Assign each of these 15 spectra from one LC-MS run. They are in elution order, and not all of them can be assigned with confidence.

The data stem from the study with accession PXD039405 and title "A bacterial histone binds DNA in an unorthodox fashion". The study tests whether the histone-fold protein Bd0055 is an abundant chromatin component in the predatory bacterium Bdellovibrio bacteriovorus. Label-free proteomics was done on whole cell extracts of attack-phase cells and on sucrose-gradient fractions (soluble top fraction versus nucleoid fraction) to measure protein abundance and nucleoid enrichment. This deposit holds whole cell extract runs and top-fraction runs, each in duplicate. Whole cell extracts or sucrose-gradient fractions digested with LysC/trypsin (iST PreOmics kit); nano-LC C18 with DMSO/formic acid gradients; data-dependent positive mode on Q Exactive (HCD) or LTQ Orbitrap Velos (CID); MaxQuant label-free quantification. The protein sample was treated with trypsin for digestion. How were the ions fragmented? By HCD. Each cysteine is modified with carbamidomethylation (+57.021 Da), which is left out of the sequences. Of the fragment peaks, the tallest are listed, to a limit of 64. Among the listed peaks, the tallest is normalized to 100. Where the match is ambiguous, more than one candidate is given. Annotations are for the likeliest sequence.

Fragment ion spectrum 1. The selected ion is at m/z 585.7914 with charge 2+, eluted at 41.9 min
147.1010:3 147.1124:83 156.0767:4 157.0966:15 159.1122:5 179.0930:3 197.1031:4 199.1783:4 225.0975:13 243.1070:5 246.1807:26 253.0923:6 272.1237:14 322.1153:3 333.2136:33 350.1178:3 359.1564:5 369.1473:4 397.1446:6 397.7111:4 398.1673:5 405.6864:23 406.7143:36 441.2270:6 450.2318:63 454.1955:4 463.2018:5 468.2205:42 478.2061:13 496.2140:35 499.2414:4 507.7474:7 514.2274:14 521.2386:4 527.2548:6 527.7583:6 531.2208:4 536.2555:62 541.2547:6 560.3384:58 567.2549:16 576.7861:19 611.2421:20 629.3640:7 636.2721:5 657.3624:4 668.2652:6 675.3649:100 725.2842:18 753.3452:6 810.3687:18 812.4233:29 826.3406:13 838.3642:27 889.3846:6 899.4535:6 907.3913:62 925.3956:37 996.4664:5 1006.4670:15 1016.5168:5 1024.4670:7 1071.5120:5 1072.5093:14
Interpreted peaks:
y7 675.3649
y1 147.1124
y9²⁺ 450.2318
y11²⁺ 536.2555
b10-H2O 907.3913
y6 560.3384
a5 468.2205
b10 925.3956
y8²⁺ 406.7143
b5 496.2140
y3 333.2136
y8 812.4233
b9 838.3642
y2 246.1807
b6 611.2421
p-H2O²⁺ 576.7861
b8 725.2842
a9 810.3687
b2 157.0966
b3 272.1237
b5-H2O 478.2061
int(SH) 225.0975
y10²⁺ 507.7474
b11 1024.4670
y9-H2O²⁺ 441.2270
y11-H2O²⁺ M+1 527.7583
y11-H2O²⁺ 527.2548
y9 899.4535
int(GDSH) 397.1446
b7 668.2652
int(HN[+0.9840]) 253.0923
b4 359.1564
y11 1071.5120
y10-H2O 996.4664
b10²⁺ 463.2018
b10-H2O²⁺ 454.1955
y8-H2O²⁺ 397.7111
int(SH-CO) 197.1031
Top candidate: VGDSHN[+0.9840]GGISVK (secure)
Modified residues: deamidation on N6; Precursor error: +0.5 ppm; Share of listed intensity explained: 83%; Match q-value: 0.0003; Protein: YCE I like family protein (Bd2001, Q6MLK7); Observed mass: 1169.568 Da

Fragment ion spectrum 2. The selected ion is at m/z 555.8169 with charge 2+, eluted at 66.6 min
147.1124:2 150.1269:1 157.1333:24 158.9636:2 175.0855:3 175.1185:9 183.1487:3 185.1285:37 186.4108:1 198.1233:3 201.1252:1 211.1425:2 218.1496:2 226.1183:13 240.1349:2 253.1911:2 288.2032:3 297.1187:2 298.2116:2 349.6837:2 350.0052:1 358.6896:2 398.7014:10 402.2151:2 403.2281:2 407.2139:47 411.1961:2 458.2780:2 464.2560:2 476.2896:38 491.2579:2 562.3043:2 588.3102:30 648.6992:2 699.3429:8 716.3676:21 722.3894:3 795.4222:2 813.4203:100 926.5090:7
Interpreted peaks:
y7 813.4203
y7²⁺ 407.2139
b2 185.1285
y5 588.3102
a2 157.1333
y6 716.3676
int(PQ) 226.1183
y7-NH3²⁺ 398.7014
y1 175.1185
y6-NH3 699.3429
y8 926.5090
int(LP-CO) 183.1487
int(PQ-CO) 198.1233
y3 403.2281
int(LP) 211.1425
int(PQGQ) 411.1961
b3 298.2116
y6²⁺ 358.6896
y6-H2O²⁺ 349.6837
Top candidate: ALLPQGQVER (secure)
Modified residues: none; Precursor error: -0.1 ppm; Share of listed intensity explained: 81%; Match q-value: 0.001; Observed mass: 1109.619 Da

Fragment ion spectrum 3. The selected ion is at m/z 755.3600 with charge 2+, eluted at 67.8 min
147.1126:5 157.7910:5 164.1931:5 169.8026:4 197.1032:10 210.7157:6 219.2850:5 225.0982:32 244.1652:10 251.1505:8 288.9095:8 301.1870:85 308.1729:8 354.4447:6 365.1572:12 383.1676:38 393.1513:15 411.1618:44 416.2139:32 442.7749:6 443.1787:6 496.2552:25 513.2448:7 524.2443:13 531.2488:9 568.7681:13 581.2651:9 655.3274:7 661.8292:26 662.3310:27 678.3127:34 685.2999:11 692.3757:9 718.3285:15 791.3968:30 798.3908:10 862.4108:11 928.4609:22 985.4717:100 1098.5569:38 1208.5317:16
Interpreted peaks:
y9 985.4717
y3 301.1870
b4 411.1618
a4 383.1676
y10 1098.5569
y6 678.3127
y4 416.2139
int(SH) 225.0982
y7 791.3968
y12²⁺ M+1 662.3310
y12²⁺ 661.8292
y8 928.4609
b11 1208.5317
b4-H2O 393.1513
b7 718.3285
b5 524.2443
int(SH-CO) 197.1032
y2 244.1652
b6 581.2651
int(HL) 251.1505
int(HLG) 308.1729
int(HLFD) 513.2448
y1 147.1126
Top candidate: ADSHLGHLFDDGPK with an M+1 precursor (secure)
Modified residues: none; Share of listed intensity explained: 80%; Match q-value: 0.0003; Protein: peptide-methionine (R)-S-oxide reductase (AZI86_04890, A0A150WPH9); Observed mass: 1508.705 Da (M+1 peak)

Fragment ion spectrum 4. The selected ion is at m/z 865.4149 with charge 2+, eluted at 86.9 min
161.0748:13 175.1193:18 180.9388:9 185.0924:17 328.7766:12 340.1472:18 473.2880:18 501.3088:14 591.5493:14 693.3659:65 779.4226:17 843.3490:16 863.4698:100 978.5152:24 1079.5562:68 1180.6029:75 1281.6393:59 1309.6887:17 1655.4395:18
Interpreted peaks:
y8 863.4698
y11 1180.6029
y10 1079.5562
y6 693.3659
y12 1281.6393
y9 978.5152
y1 175.1193
y4 473.2880
a2 161.0748
Top candidate: GMTGTTTTDGLGYGQIR with an M+1 precursor (secure)
Modified residues: none; Share of listed intensity explained: 74%; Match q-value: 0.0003; Protein: Lipoprotein (Bd1400, Q6MN61); Observed mass: 1728.815 Da (M+1 peak)

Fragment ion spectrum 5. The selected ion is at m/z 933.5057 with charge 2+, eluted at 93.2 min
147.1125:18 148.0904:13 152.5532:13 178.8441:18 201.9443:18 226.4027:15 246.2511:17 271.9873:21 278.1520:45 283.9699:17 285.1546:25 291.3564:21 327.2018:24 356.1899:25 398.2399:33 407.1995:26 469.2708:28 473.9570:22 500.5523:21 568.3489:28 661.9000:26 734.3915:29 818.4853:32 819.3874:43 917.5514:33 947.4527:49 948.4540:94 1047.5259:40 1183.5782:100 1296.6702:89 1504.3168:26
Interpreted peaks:
y11 1183.5782
y9 M+1 948.4540
y12 1296.6702
y9 947.4527
y2 278.1520
y7 819.3874
b5 398.2399
b10 917.5514
b9 818.4853
b6 469.2708
b7 568.3489
y3 407.1995
int(AGGV) 285.1546
int(GVAV) 327.2018
y1 147.1125
Top candidate: LAGGVAVIHVGAPSEVEMK with an M+2 precursor (secure)
Modified residues: none; Share of listed intensity explained: 66%; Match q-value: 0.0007; Protein: Chaperonin GroEL (groEL, Q6MRI1); Observed mass: 1864.997 Da (M+2 peak)

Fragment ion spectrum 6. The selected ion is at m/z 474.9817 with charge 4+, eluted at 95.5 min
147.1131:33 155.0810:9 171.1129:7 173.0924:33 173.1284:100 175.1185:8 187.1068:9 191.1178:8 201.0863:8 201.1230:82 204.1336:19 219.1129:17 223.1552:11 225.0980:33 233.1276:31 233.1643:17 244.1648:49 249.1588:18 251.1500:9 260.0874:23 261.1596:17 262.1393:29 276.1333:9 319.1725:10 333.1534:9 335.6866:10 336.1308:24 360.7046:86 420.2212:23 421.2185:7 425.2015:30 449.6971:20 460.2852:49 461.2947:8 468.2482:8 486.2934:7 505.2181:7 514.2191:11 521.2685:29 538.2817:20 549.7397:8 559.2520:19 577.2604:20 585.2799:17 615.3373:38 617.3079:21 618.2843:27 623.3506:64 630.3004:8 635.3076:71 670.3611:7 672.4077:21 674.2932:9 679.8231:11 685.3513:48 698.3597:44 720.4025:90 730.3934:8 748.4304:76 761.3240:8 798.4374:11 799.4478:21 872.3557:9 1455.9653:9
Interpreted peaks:
y5 685.3513
y1 147.1131
a2 173.0924
y3 425.2015
y2 262.1393
y4-NH3 521.2685
y6 M+1 799.4478
y4 538.2817
b11²⁺ 679.8231
y6 798.4374
b2 201.0863
b9²⁺ 549.7397
y7²⁺ 468.2482
Top candidate: AESHIYMEHLFIYDK with an M+1 precursor (secure)
Modified residues: none; Share of listed intensity explained: 18%; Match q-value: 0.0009; Protein: PLD phosphodiesterase domain-containing protein (B9G79_01555, A0A1Z3N4E1); Observed mass: 1895.898 Da (M+1 peak)

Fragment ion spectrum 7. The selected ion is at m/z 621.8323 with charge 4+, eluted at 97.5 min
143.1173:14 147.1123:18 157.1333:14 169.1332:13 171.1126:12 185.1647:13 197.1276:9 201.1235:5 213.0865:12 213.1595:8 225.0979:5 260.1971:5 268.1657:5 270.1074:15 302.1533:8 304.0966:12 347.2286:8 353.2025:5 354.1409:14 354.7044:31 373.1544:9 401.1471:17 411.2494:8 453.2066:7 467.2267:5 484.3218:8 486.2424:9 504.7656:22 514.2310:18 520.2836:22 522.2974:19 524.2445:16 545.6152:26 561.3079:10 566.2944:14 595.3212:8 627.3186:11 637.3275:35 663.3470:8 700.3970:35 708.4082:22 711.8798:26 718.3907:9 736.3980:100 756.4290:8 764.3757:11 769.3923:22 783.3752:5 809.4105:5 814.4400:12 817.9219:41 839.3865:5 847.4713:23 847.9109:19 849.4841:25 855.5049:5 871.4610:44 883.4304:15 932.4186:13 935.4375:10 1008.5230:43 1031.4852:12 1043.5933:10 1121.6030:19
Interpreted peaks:
b7 736.3980
y8 871.4610
y9 1008.5230
y15²⁺ 817.9219
b6 637.3275
y6 700.3970
y13²⁺ 711.8798
y15³⁺ 545.6152
b8 849.4841
y14²⁺ 769.3923
y9²⁺ 504.7656
a7 708.4082
y10 1121.6030
y1 147.1123
int(PDGMI) 514.2310
int(PDGM) 401.1471
int(PDG) 270.1074
int(SHE) 354.1409
a2 143.1173
int(VL-CO) 185.1647
y7 814.4400
b2 171.1126
int(DGM) 304.0966
int(PD) 213.0865
int(PDGMII) 627.3186
y10²⁺ 561.3079
b7-H2O 718.3907
int(GMI) 302.1533
y3 347.2286
int(VL) 213.1595
int(SHEV) 453.2066
int(IS) 201.1235
int(SH) 225.0979
int(ISHE) 467.2267
y15-NH3²⁺ 809.4105
y2 260.1971
Top candidate: LGISHEVLPDGMIIHGNPQQSLK with an M+1 precursor (secure)
Modified residues: none; Share of listed intensity explained: 68%; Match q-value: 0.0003; Protein: 3-phosphoshikimate 1-carboxyvinyltransferase (B9G79_02035, A0A1Z3N4W2); Observed mass: 2483.300 Da (M+1 peak)

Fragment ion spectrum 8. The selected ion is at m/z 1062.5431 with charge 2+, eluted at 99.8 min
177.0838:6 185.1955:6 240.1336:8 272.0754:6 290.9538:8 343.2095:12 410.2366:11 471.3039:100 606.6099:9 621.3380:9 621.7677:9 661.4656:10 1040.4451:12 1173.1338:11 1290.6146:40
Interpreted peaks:
y4 471.3039
y11 1290.6146
int(PAAAV) 410.2366
b8 621.3380
b3 240.1336
Top candidate: AAPAPAAAVIPFDTDEDPRAK with an M+1 precursor (uncertain)
Observed mass: 2123.072 Da (M+1 peak)

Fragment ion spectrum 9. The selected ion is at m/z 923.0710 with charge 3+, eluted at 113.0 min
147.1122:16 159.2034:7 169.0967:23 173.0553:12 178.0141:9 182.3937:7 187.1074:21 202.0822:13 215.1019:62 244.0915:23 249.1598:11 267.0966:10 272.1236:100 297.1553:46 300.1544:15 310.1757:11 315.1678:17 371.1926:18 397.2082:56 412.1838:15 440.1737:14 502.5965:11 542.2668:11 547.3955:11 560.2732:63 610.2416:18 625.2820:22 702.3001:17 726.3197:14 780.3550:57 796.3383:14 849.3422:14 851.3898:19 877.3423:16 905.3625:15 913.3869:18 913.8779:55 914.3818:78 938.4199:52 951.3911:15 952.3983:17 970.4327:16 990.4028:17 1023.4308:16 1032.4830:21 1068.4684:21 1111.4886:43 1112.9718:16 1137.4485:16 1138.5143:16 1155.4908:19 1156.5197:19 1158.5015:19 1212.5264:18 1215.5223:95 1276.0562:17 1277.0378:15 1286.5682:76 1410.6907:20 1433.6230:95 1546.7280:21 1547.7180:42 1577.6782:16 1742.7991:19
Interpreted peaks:
b3 272.1236
y13 1433.6230
y11 1215.5223
b18²⁺ 914.3818
y12 1286.5682
y4 560.2732
b2 215.1019
y6 780.3550
y3 397.2082
y8 938.4199
y20²⁺ 1111.4886
y14 M+1 1547.7180
int(DGA) 244.0915
y14 1546.7280
a2 187.1074
y10 1158.5015
y7 851.3898
b12²⁺ 610.2416
y24²⁺ 1276.0562
y1 147.1122
b5-NH3 440.1737
int(NS) 202.0822
int(DG) 173.0553
y2 310.1757
y4-H2O 542.2668
Top candidate: VDGANSSCSFGHIFAGGYSAGYYSYK with an M+2 precursor (secure)
Modified residues: only the fixed ones; Share of listed intensity explained: 60%; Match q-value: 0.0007; Protein: Peptidase M3 (B9G79_03510, A0A1Z3ND55); Observed mass: 2766.191 Da (M+2 peak)

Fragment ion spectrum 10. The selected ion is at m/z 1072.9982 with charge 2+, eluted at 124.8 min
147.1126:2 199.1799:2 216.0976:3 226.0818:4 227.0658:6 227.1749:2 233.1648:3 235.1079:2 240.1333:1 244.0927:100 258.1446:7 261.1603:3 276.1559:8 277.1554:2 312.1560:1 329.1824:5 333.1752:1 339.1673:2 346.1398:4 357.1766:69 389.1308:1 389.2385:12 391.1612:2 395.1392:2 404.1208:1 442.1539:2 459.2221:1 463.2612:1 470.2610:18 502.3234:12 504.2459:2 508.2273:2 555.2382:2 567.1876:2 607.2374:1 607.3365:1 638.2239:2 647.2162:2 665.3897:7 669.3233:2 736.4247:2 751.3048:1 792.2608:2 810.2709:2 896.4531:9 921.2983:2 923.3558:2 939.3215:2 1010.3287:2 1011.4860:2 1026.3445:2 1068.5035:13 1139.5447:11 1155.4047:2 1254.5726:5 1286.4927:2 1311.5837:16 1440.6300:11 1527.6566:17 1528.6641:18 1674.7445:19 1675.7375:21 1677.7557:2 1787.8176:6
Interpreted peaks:
b2 244.0927
b3 357.1766
y15 M+1 1675.7375
y15 1674.7445
y14 M+1 1528.6641
b4 470.2610
y14 1527.6566
y12 1311.5837
y9 1068.5035
y4 502.3234
y3 389.2385
y10 1139.5447
y13 1440.6300
y7 896.4531
y2 276.1559
y2-H2O 258.1446
y5 665.3897
b2-NH3 227.0658
y16 1787.8176
a3 329.1824
y11 1254.5726
b2-H2O 226.0818
a2 216.0976
int(IF-CO) 233.1648
int(IF) 261.1603
y6 736.4247
y1 147.1126
b3-H2O 339.1673
int(FS) 235.1079
int(II-CO) 199.1799
y8 1011.4860
int(II) 227.1749
int(YI) 277.1554
int(CAY) 395.1392
int(AGDC) 404.1208
int(SEGD) 389.1308
Top candidate: DQIIFSEGDAGDCAYIIEK with an M+1 precursor (secure)
Modified residues: only the fixed ones; Share of listed intensity explained: 89%; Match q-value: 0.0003; Observed mass: 2143.982 Da (M+1 peak)

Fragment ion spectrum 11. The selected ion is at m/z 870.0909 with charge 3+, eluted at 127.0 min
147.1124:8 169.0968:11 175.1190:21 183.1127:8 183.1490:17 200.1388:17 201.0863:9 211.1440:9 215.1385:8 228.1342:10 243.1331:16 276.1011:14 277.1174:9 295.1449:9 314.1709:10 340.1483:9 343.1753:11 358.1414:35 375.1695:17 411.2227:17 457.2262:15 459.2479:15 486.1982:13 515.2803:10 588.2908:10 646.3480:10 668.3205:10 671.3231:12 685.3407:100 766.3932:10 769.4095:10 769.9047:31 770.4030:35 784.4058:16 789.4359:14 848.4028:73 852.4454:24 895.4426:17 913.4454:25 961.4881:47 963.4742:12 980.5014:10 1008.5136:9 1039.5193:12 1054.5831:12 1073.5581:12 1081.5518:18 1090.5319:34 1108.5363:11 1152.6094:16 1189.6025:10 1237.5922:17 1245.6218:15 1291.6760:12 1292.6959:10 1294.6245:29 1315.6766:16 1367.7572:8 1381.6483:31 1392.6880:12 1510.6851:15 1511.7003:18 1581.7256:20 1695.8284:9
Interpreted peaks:
y5 685.3407
y6 848.4028
y7 961.4881
b3-NH3 358.1414
y8 1090.5319
y11 1381.6483
y10 1294.6245
b8 913.4454
y1 175.1190
y13 1581.7256
y12 M+1 1511.7003
b3 375.1695
b8-H2O 895.4426
a2 200.1388
int(PAIE) 411.2227
y9 1237.5922
b7 784.4058
int(IE) 243.1331
y12 1510.6851
y3 459.2479
int(M[+15.9949]Q) 276.1011
b4-NH3 486.1982
b6 671.3231
y19-NH3²⁺ 1108.5363
y5²⁺ 343.1753
int(PA) 169.0968
y4 588.2908
y5-NH3 668.3205
b7-H2O 766.3932
b2 228.1342
int(AIE) 314.1709
int(FE) 277.1174
int(AE) 201.0863
b9-H2O 1008.5136
int(IE-CO) 215.1385
Top candidate: QVM[+15.9949]QPAIELAESGFEIYPEFHR with an M+1 precursor (secure)
Modified residues: oxidation on M3; Share of listed intensity explained: 65%; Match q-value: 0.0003; Protein: Glutathione hydrolase proenzyme (ggt, Q6MHR2); Observed mass: 2607.251 Da (M+1 peak)

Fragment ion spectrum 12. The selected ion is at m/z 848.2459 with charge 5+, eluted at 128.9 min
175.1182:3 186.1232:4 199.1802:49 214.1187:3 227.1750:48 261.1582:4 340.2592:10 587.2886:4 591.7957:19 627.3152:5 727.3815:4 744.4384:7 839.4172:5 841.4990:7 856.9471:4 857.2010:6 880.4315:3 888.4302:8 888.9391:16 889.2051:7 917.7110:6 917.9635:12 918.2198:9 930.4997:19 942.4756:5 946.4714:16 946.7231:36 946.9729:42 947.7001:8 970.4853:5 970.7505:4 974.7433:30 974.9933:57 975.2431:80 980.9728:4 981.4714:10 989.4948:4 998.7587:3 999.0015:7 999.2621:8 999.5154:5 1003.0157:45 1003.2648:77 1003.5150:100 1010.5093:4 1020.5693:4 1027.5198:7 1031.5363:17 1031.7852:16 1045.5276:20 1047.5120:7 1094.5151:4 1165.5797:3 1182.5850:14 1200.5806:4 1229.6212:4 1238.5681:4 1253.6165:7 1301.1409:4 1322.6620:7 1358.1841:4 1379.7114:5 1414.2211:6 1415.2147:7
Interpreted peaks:
a2 199.1802
b2 227.1750
y10 1045.5276
y11²⁺ 591.7957
y9 930.4997
y11 1182.5850
b3 340.2592
y12 1253.6165
y10-H2O 1027.5198
y7 744.4384
y12²⁺ 627.3152
y1 175.1182
Top candidate: ILIIDDEAPIRDVLSASLRDEGYQVSLAHDGESGIQAIR with an M+2 precursor (uncertain)
Observed mass: 4236.193 Da (M+2 peak)

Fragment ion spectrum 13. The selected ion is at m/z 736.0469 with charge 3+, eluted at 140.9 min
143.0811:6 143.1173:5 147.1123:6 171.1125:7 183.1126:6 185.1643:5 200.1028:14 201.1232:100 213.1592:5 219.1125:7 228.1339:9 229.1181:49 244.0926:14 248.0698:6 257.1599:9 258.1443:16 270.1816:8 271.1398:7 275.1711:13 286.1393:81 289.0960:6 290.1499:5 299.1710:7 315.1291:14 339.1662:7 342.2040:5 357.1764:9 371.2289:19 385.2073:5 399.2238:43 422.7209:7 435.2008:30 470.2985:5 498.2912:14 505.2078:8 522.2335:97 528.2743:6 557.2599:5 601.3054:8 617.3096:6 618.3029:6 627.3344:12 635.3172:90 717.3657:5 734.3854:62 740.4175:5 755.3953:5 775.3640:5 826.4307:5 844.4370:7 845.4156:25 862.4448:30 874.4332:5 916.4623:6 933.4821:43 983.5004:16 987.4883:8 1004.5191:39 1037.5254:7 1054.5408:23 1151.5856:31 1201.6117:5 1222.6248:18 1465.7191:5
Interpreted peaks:
a2 201.1232
y4 522.2335
y5 635.3172
b3 286.1393
y6 734.3854
b2 229.1181
y8 933.4821
b4 399.2238
y9 1004.5191
y10 1151.5856
y3 435.2008
y7 862.4448
y7-NH3 845.4156
b10 1054.5408
a4 371.2289
y11 1222.6248
a3 258.1443
b9 983.5004
int(NE) 244.0926
int(AQ) 200.1028
int(NEA) 315.1291
b5 498.2912
y2 275.1711
b6 627.3344
int(ELN) 357.1764
int(LN) 228.1339
y2-H2O 257.1599
int(GLV) 270.1816
y4-NH3 505.2078
y9-NH3 987.4883
int(AAQ) 271.1398
int(AF) 219.1125
int(AQV) 299.1710
int(ELN-H2O) 339.1662
int(IG) 171.1125
y7-H2O²⁺ 422.7209
y7-H2O 844.4370
y8-NH3 916.4623
y5-H2O 617.3096
int(CQ) 289.0960
y1 147.1123
int(SC) 248.0698
int(AA) 143.0811
b7 740.4175
b11 1201.6117
int(IG-CO) 143.1173
int(AFA) 290.1499
y13 1465.7191
a5 470.2985
int(LV) 213.1592
int(LV-CO) 185.1643
y6-NH3 717.3657
int(LVE) 342.2040
Top candidate: DIGLVELNEAFAAQVLSCQK with an M+1 precursor (secure)
Modified residues: only the fixed ones; Share of listed intensity explained: 94%; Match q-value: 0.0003; Protein: Acetyl-CoA acyltransferase (B9G79_09880, A0A1Z3N8S5); Observed mass: 2205.119 Da (M+1 peak)

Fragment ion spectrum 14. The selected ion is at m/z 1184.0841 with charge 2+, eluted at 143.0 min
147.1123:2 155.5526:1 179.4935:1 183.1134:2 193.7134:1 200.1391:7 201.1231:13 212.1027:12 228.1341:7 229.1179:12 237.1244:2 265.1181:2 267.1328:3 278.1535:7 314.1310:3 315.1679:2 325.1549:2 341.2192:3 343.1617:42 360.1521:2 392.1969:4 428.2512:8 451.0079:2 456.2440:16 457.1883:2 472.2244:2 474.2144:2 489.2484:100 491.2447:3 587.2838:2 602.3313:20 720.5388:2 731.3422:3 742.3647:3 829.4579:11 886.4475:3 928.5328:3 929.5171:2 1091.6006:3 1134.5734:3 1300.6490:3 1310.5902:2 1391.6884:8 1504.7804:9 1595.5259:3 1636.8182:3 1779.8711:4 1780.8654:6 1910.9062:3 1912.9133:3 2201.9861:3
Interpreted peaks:
y4 489.2484
b3 343.1617
y5 602.3313
b4 456.2440
a2 201.1231
b2 229.1179
int(PN) 212.1027
y7 829.4579
y13 1504.7804
y12 1391.6884
a4 428.2512
int(IN) 228.1341
int(IN-CO) 200.1391
y2 278.1535
y16 M+1 1780.8654
y3 392.1969
y16 1779.8711
y17 1910.9062
y8 928.5328
b7 731.3422
y9 1091.6006
int(INI) 341.2192
b5 587.2838
y4-NH3 472.2244
a3 315.1679
y1 147.1123
Top candidate: DINIMGSMLNDAYVNIIPNMK with an M+1 precursor (secure)
Modified residues: none; Share of listed intensity explained: 84%; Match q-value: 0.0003; Protein: Chemotaxis protein (Bd0663, Q6MQ24); Observed mass: 2366.154 Da (M+1 peak)

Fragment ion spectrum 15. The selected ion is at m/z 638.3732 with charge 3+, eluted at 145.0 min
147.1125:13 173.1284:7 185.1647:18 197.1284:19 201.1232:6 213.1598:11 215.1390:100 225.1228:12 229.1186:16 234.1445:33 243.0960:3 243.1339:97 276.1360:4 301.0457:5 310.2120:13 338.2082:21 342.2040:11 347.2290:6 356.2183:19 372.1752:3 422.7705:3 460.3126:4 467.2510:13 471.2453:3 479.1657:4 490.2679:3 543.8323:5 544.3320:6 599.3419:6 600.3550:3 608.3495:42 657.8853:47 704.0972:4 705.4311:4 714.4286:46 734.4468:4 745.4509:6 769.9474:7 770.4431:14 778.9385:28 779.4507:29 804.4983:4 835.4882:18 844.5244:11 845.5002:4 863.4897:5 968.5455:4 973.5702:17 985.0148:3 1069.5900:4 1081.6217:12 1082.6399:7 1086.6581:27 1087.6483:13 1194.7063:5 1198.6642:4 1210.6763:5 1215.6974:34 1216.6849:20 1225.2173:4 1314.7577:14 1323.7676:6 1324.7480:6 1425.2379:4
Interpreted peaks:
a2 215.1390
b2 243.1339
y11²⁺ 657.8853
y12²⁺ 714.4286
y10²⁺ 608.3495
y10 1215.6974
y2 234.1445
y13²⁺ 778.9385
y9 1086.6581
b3-H2O 338.2082
b3 356.2183
int(LV-CO) 185.1647
y14²⁺ 835.4882
y8 973.5702
int(VE) 229.1186
y11 1314.7577
y13-NH3²⁺ 770.4431
y1 147.1125
b4-H2O 467.2510
b2-H2O 225.1228
int(ELV) 342.2040
y7 844.5244
int(LV) 213.1598
int(LS-CO) 173.1284
y13-H2O²⁺ 769.9474
y6 745.4509
y3 347.2290
int(LS) 201.1232
b11 1323.7676
y10-H2O²⁺ 599.3419
y9²⁺ M+1 544.3320
y9²⁺ 543.8323
y12-H2O²⁺ 705.4311
y10-NH3 1198.6642
y4 460.3126
int(ELVE) 471.2453
int(ELE) 372.1752
y7²⁺ 422.7705
Top candidate: ELLELVELEVRELLSK with an M+1 precursor (secure)
Modified residues: none; Share of listed intensity explained: 79%; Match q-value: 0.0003; Protein: Elongation factor Tu (tuf, Q6MJ00); Observed mass: 1912.098 Da (M+1 peak)